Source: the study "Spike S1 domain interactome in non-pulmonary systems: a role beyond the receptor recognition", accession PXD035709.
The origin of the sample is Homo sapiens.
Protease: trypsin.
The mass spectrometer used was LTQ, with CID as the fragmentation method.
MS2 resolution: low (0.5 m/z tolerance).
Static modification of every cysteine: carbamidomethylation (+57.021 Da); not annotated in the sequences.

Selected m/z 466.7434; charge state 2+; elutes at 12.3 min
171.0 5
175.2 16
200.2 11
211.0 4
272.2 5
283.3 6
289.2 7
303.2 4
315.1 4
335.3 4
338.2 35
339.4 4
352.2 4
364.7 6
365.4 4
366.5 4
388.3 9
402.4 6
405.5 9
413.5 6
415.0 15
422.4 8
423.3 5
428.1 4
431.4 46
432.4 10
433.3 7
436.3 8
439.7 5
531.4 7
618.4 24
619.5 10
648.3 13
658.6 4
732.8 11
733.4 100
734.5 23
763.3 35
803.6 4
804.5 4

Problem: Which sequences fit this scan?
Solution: AKDSEINR
Chance of being right: 0.99

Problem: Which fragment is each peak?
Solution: 733.4 y6; 431.4 y7 2+; 618.4 y5; 734.5 y6 13C; 175.2 y1; 200.2 b2; 619.5 y5 13C; 289.2 y2; 272.2 y2-NH3; 315.1 b3